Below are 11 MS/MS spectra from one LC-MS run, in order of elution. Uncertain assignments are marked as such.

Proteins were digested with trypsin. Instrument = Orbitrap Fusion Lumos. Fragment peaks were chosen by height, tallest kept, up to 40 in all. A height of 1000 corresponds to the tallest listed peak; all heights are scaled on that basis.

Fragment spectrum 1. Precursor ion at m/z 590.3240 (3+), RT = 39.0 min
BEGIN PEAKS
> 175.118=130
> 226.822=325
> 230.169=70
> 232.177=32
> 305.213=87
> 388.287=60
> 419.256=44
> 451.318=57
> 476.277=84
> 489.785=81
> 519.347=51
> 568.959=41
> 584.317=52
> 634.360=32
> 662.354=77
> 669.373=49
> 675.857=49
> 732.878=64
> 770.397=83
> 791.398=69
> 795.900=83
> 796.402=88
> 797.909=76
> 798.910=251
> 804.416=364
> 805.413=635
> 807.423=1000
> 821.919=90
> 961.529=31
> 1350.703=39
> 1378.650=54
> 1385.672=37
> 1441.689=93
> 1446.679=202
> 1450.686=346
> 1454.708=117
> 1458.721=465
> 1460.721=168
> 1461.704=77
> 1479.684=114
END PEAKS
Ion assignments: [(175.118, "y1"), (489.785, "y5++"), (1350.703, "y8"), (675.857, "y8++"), (419.256, "b1"), (476.277, "b2"), (662.354, "b3"), (791.398, "b4"), (669.373, "b6++"), (961.529, "y5-NH3"), (634.360, "a3"), (584.317, "p-H2O+++"), (305.213, "tag ion")]
Interpretation: (tmtpro)-NGWENK(tmtpro)QER [0.90]
Monoisotopic mass: 1767.9513 Da; Precursor neutral mass: 1767.950 Da; Stretches of unproven order: N5-K6, Q7-E8

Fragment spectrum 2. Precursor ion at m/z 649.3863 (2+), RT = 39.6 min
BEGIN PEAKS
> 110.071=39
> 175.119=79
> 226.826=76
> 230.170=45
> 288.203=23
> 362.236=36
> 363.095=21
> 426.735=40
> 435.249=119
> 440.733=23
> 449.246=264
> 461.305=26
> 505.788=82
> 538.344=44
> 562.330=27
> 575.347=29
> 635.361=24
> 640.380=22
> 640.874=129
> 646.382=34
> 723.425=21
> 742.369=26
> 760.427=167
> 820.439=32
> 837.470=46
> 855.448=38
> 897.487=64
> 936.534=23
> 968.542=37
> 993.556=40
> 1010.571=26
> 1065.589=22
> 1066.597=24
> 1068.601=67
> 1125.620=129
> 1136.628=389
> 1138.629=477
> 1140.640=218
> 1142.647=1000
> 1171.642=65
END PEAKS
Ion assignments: [(175.119, "y1"), (288.203, "y2"), (538.344, "y4"), (723.425, "y6"), (837.470, "y7"), (936.534, "y8"), (362.236, "b1"), (461.305, "b2"), (575.347, "b3"), (646.382, "b4"), (760.427, "b5"), (897.487, "b6"), (449.246, "b6++"), (1010.571, "b7"), (505.788, "b7++"), (562.330, "b8++"), (635.361, "y5-NH3"), (820.439, "y7-NH3"), (440.733, "b6-NH3++"), (640.380, "p-H2O++"), (640.874, "p-NH3++"), (110.071, "H immonium")]
Interpretation: (tmtpro)-GVNANHIIR [0.99]
Monoisotopic mass: 1296.7587 Da; Precursor neutral mass: 1296.758 Da; Stretches of unproven order: none

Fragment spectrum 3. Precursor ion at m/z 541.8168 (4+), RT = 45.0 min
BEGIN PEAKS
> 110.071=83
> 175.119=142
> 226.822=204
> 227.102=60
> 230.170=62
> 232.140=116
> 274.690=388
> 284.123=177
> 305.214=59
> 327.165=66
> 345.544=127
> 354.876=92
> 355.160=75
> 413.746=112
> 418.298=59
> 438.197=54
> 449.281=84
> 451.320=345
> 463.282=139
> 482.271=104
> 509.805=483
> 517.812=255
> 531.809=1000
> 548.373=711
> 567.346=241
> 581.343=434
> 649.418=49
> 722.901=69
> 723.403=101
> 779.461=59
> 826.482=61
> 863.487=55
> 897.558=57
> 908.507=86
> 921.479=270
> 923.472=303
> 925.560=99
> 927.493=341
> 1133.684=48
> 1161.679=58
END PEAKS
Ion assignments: [(451.320, "y1"), (548.373, "y2"), (274.690, "y2++"), (649.418, "y3"), (826.482, "b4"), (413.746, "b4++"), (925.560, "b5"), (463.282, "b5++"), (531.809, "b6++"), (354.876, "b6+++"), (1161.679, "b7"), (581.343, "b7++"), (722.901, "b10++"), (482.271, "b10+++"), (897.558, "a5"), (1133.684, "a7"), (227.102, "int PE"), (284.123, "int PEG"), (327.165, "int GATP"), (355.160, "int PEGA"), (110.071, "H immonium"), (305.214, "tag ion"), (723.403, "b10++ 13C")]
Interpretation: (tmtpro)-RDIHVHVPEGATPK(tmtpro) [0.99]
Monoisotopic mass: 2163.2410 Da; Precursor neutral mass: 2163.238 Da; Stretches of unproven order: R1-H4, P8-G10

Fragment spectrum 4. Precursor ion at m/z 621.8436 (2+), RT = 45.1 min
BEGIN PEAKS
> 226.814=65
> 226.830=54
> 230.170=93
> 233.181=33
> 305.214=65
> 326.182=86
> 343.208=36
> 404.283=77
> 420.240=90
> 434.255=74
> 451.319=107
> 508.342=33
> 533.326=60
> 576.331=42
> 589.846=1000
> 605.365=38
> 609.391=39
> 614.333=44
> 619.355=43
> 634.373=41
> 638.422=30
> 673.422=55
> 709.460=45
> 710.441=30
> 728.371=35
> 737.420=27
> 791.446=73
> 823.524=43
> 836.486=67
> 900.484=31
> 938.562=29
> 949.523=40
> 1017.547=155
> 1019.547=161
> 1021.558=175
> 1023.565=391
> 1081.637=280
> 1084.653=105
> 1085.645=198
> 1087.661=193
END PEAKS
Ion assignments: [(343.208, "y3"), (619.355, "y5"), (791.446, "y7"), (737.420, "b4"), (900.484, "b5"), (326.182, "y3-NH3"), (673.422, "b4-CH4SO"), (836.486, "b5-CH4SO"), (589.846, "p-CH4SO++"), (305.214, "tag ion")]
Interpretation: (tmtpro)-M(ox)ATLYPAR [0.90]
Monoisotopic mass: 1241.6763 Da; Precursor neutral mass: 1241.673 Da; Stretches of unproven order: A2-T3, P6-R8

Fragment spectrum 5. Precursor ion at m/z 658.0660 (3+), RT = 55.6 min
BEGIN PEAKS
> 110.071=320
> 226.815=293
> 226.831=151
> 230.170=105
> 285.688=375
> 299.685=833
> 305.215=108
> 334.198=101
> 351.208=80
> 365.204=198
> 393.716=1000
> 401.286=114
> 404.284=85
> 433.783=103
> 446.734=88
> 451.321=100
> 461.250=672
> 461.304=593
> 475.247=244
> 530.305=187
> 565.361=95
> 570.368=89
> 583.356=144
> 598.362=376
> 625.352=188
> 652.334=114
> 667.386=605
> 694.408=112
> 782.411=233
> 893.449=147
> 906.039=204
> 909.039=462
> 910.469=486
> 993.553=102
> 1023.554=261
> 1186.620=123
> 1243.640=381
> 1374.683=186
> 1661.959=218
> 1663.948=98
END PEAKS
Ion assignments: [(451.321, "y1"), (565.361, "y2"), (694.408, "y3"), (993.553, "y6"), (433.783, "b2++"), (583.356, "b5++"), (305.215, "tag ion")]
Interpretation: (tmtpro)-K(tmtpro)EIGELENK(tmtpro) [0.90]
Monoisotopic mass: 1971.1822 Da; Precursor neutral mass: 1971.176 Da; Stretches of unproven order: K1-E2, G4-E5
Looks chimeric with: (tmtpro)-VGHMGYIQDHELIR (3+), giving y3 401.286, b2 461.304, b3 598.362, y5 667.386, y6 782.411, y7 910.469, y8 1023.554, y9 1186.620, y10 1243.640, y11 1374.683

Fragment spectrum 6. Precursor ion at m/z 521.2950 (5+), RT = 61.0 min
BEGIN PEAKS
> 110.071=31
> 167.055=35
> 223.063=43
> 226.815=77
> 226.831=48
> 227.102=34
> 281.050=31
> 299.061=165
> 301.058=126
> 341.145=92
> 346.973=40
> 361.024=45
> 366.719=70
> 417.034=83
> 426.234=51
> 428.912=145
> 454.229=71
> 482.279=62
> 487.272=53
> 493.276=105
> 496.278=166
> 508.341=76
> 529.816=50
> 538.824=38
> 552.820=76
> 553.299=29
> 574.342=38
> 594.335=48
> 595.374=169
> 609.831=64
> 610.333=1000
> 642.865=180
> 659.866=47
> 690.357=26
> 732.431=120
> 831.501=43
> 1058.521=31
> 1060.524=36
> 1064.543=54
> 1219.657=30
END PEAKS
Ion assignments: [(508.341, "y2"), (595.374, "y3"), (732.431, "y4"), (366.719, "y4++"), (831.501, "y5"), (529.816, "y7++"), (594.335, "y8++"), (642.865, "y9++"), (428.912, "y9+++"), (496.278, "b7++"), (552.820, "b8++"), (1219.657, "b9"), (610.333, "b9++"), (659.866, "b10++"), (487.272, "b7-H2O++"), (227.102, "int PE"), (341.145, "int PEN"), (454.229, "int PENI"), (553.299, "int PENIV"), (690.357, "int PENIVH"), (110.071, "H immonium")]
Interpretation: (tmtpro)-RGIEGSSLDVPENIVHSGK(tmtpro) [0.99]
Monoisotopic mass: 2601.4372 Da; Precursor neutral mass: 2601.439 Da; Stretches of unproven order: R1-S7, N13-I14, G18-K19

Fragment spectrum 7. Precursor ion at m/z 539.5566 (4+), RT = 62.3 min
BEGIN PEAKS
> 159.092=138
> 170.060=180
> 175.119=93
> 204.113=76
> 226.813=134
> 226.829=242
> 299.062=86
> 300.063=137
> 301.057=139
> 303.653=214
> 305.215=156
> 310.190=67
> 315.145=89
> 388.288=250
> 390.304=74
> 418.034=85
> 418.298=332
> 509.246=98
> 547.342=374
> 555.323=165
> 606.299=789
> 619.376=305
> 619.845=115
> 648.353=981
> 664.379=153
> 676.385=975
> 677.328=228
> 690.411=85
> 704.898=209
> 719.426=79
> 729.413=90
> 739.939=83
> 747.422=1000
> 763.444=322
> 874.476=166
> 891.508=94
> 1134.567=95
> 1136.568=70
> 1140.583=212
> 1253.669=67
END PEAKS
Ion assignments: [(175.119, "y1"), (509.246, "y4"), (606.299, "y5"), (303.653, "y5++"), (555.323, "y7++"), (619.845, "y8++"), (648.353, "y9++"), (704.898, "y10++"), (418.298, "b1"), (547.342, "b2"), (676.385, "b3"), (747.422, "b4"), (739.939, "b8++"), (729.413, "b4-H2O"), (390.304, "a1"), (719.426, "a4"), (619.376, "int GEK(tmtpro)"), (690.411, "int GEK(tmtpro)A"), (305.215, "tag ion")]
Interpretation: (tmtpro)-IEEALGEK(tmtpro)APYNGR [0.99]
Monoisotopic mass: 2154.1930 Da; Precursor neutral mass: 2154.197 Da; Stretches of unproven order: Y11-G13

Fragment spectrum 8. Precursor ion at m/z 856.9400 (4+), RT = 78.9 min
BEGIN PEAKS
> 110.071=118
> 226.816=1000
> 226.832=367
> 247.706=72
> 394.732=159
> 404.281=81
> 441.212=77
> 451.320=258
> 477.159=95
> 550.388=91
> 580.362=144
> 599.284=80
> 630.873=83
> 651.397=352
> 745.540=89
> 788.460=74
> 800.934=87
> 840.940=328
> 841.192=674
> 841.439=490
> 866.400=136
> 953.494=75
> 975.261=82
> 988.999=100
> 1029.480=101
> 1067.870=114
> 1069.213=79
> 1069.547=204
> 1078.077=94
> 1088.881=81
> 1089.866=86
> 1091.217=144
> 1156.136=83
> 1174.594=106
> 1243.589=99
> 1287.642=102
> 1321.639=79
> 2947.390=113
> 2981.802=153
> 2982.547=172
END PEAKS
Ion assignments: [(451.320, "y1"), (580.362, "y2"), (651.397, "y3"), (788.460, "y4"), (394.732, "y4++"), (404.281, "b1"), (800.934, "b11++"), (953.494, "b14++"), (988.999, "b15++"), (1174.594, "b18++"), (840.940, "p-CH4SO++++"), (110.071, "H immonium"), (841.192, "p-CH4SO++++ 13C"), (841.439, "p-CH4SO++++ 13C2")]
Interpretation: (tmtpro)-VEMVQIVRPEDSM(ox)AALEEMTGHAEK(tmtpro) [0.70]; (tmtpro)-VEM(ox)VQIVRPEDSMAALEEMTGHAEK(tmtpro) [0.20]
The peaks do not settle the modification site.
Precursor neutral mass: 3423.731 Da

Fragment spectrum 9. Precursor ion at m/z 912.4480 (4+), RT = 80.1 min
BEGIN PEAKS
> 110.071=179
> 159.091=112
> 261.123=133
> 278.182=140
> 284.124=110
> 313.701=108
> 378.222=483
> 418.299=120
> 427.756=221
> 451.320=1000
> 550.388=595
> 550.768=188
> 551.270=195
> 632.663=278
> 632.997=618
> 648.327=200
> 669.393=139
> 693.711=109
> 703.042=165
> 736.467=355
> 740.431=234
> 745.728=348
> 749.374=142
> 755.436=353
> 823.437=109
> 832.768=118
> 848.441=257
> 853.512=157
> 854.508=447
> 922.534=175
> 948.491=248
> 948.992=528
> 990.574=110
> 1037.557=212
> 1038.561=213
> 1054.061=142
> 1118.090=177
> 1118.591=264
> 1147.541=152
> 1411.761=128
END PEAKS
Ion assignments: [(451.320, "y1"), (669.393, "y3"), (740.431, "y4"), (853.512, "y5"), (990.574, "y6"), (1147.541, "y17++"), (418.299, "b1"), (278.182, "b2++"), (313.701, "b3++"), (755.436, "b4"), (378.222, "b4++"), (854.508, "b5"), (427.756, "b5++"), (284.124, "int PAD"), (110.071, "H immonium")]
Interpretation: (tmtpro)-IHAEVPADESPEMTEGYEGFYHLASMK(tmtpro) [0.90]
Monoisotopic mass: 3645.7617 Da; Precursor neutral mass: 3645.763 Da; Stretches of unproven order: P6-S10, P11-Y21, S25-M26
Looks chimeric with: (tmtpro)-NNDTVHDFTK(tmtpro)DPIQPYIDGEWVK(tmtpro) (4+), giving y2 550.388, b3 648.327, y3 736.467, b4 749.374, b5 848.441, y5 922.534, y6 1037.557

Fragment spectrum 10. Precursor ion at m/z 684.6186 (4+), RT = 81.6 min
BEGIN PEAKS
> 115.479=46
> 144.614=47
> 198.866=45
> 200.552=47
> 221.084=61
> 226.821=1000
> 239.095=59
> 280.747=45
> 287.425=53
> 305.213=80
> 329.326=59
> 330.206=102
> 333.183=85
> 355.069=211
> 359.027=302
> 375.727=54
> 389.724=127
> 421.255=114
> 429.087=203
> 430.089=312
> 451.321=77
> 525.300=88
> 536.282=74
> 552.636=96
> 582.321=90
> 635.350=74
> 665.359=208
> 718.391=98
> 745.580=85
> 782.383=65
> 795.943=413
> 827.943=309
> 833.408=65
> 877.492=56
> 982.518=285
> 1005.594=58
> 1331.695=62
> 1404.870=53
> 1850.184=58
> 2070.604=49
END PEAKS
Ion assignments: [(421.255, "y3"), (536.282, "y4"), (635.350, "y5"), (782.383, "y6"), (827.943, "y11++"), (525.300, "b2"), (582.321, "b3"), (982.518, "b7"), (718.391, "y6-CH4SO"), (795.943, "y11-CH4SO++"), (665.359, "b4-H2O"), (305.213, "tag ion")]
Interpretation: (tmtpro)-GYGTLADVPEK(tmtpro)VDM(ox)VDVFR [0.90]
Monoisotopic mass: 2734.4497 Da; Precursor neutral mass: 2734.445 Da; Stretches of unproven order: G1-Y2, T4-D7, P9-D13, V17-R19

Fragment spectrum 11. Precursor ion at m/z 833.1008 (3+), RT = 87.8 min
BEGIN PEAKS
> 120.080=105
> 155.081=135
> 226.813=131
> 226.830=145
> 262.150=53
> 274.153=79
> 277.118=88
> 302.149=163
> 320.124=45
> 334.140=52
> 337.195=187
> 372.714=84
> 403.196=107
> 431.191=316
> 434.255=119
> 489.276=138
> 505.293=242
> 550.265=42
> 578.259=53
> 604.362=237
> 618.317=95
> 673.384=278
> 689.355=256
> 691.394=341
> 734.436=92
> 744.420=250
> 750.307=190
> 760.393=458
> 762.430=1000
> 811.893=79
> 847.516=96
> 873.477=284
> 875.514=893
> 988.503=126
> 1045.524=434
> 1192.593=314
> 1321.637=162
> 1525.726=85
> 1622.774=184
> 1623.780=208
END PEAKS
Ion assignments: [(262.150, "y2"), (489.276, "y4"), (618.317, "y5"), (689.355, "y6"), (760.393, "y7"), (873.477, "y8"), (988.503, "y9"), (1045.524, "y10"), (1192.593, "y11"), (1321.637, "y12"), (1525.726, "y14"), (1622.774, "y15"), (811.893, "y15++"), (434.255, "b1"), (505.293, "b2"), (604.362, "b3"), (691.394, "b4"), (762.430, "b5"), (875.514, "b6"), (673.384, "b4-H2O"), (744.420, "b5-H2O"), (734.436, "a5"), (847.516, "a6"), (155.081, "int PG"), (277.118, "int FE"), (302.149, "int PGF"), (320.124, "int FGD"), (334.140, "int GFE"), (431.191, "int PGFE"), (578.259, "int PGFEF"), (120.080, "F immonium"), (1623.780, "y15 13C")]
Interpretation: (tmtpro)-EAVSALPGFEFGDIAAENLSR [0.99]
Monoisotopic mass: 2496.2821 Da; Precursor neutral mass: 2496.281 Da; Stretches of unproven order: G8-F9, N18-L19, S20-R21